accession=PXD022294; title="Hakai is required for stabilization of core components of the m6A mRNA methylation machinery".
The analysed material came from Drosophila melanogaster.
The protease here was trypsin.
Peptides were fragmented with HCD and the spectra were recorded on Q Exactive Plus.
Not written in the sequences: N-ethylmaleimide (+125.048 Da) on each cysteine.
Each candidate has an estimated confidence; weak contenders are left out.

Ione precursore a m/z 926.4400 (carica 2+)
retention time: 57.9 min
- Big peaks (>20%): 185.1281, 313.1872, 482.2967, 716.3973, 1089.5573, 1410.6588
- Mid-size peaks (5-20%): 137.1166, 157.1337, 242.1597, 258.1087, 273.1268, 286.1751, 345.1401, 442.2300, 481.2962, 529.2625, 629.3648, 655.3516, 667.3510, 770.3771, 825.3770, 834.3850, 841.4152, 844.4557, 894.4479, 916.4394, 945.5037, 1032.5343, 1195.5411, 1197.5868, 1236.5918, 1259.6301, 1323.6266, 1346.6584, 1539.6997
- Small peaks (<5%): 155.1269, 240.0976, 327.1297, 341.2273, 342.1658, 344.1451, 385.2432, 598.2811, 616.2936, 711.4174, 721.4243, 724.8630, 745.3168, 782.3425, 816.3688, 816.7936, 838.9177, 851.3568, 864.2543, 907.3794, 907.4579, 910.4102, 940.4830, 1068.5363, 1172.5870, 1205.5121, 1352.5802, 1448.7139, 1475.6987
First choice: AIQESSM[Oxidation]GSTQSFPVTR[Label:13C(6)15N(4)]
Assignment confidence: 0.90
Modifications: oxidation on M7 and a heavy SILAC label on R17 | Chemical formula: C70[13C]6H124N18[15N]4O29S | Calculated mass: 1850.8708 Da | Bond coverage: 14 of 16 | Neutral mass: 1850.865 Da
Peak labels: a2 at 157.1337; b2 at 185.1281; int QE-H2O at 240.0976; int QE at 258.1087; y2 at 286.1751; b3 at 313.1872; int QES-H2O at 327.1297; int QES at 345.1401; y3 at 385.2432; b4 at 442.2300; y4 at 482.2967; b5 at 529.2625; b6-H2O at 598.2811; b6 at 616.2936; y5 at 629.3648; y6 at 716.3973; b7-H2O at 745.3168; y15-H2O²⁺ at 825.3770; y15²⁺ at 834.3850; y7 at 844.4557; precursor-CH4SO²⁺ at 894.4479; b9 at 907.3794; y8 at 945.5037; y9 at 1032.5343; y10 at 1089.5573; y11-CH4SO at 1172.5870; b12-H2O at 1205.5121; y11 at 1236.5918; y12-CH4SO at 1259.6301; y12 at 1323.6266; y13-CH4SO at 1346.6584; b13-H2O at 1352.5802; y13 at 1410.6588; y14-CH4SO at 1475.6987; y14 at 1539.6997